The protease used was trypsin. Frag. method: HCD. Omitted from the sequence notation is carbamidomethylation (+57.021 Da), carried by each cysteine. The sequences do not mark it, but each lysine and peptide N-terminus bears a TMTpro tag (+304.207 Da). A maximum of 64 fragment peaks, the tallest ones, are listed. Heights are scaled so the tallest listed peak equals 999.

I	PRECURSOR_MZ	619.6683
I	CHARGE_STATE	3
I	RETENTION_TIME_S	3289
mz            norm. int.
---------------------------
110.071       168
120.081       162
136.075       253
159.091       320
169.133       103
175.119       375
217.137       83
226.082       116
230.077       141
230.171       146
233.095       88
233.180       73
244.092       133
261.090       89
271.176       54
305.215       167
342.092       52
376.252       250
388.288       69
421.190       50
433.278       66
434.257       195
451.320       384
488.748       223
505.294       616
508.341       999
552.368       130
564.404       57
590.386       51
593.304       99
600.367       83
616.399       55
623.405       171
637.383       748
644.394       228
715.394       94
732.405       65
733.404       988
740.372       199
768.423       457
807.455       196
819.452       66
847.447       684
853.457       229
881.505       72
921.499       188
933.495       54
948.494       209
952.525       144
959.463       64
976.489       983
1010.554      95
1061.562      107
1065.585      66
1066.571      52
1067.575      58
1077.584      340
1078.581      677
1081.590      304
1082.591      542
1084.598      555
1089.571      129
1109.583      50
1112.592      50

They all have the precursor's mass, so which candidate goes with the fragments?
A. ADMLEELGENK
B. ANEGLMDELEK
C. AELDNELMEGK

C
The b and y ions that match come to 2 for A, 2 for B and 12 for C.

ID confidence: 99%
Annotation: 451.320 = y1; 508.341 = y2; 637.383 = y3; 768.423 = y4; 881.505 = y5; 1010.554 = y6; 376.252 = b1; 505.294 = b2; 733.404 = b4; 847.447 = b5; 976.489 = b6; 1089.571 = b7; 600.367 = b3-H2O; 715.394 = b4-H2O; 959.463 = b6-NH3; 590.386 = a3; 819.452 = a5; 948.494 = a6; 226.082 = internal-NE-H2O; 230.077 = internal-DN; 233.095 = internal-ME-CO; 244.092 = internal-NE; 261.090 = internal-ME; 305.215 = tag ion